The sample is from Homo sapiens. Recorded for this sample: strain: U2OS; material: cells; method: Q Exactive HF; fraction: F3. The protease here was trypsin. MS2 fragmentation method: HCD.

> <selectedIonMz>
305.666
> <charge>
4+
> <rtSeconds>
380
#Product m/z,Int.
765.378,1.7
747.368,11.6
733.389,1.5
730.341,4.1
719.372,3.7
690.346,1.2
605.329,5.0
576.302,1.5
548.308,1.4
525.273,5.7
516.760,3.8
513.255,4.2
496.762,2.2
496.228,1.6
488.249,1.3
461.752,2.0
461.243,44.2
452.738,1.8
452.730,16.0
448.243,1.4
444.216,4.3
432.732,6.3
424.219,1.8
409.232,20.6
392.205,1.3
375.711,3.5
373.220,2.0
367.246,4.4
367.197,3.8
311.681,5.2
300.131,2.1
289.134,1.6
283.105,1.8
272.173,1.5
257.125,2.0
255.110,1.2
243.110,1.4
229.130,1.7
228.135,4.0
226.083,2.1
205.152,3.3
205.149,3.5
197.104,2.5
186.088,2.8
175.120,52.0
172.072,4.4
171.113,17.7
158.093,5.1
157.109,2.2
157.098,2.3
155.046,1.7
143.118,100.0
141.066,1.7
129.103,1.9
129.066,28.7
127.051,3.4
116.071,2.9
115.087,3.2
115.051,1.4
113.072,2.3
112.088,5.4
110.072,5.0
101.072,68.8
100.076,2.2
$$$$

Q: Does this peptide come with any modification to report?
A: No modification to report.

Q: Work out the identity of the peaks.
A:
ion	m/z
Imm-Q	101.072
Imm-H	110.072
Imm-R-NH3	112.088
internal-GA	129.066
internal-VG-CO	129.103
a2+	143.118
internal-VG	157.098
y1-H2O+	157.109
y1-NH3+	158.093
b2+	171.113
internal-GN	172.072
y1+	175.120
internal-QG	186.088
b3+	228.135
internal-NQ	243.110
internal-GNQ	300.131
y5++	311.681
y6-NH3++	367.197
y6++	375.711
y3-NH3+	392.205
y3+	409.232
y7-NH3++	424.219
y7++	432.732
internal-GRPH	448.243
y8-NH3++	452.730
y8++	461.243
y9-NH3++	488.249
y9++	496.762
y10-NH3++	516.760
y10++	525.273
y4-NH3+	548.308
y5-NH3+	605.329
y6-NH3+	733.389

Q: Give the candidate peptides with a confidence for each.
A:
- AVGAGNQGRPHR - very strong, 99%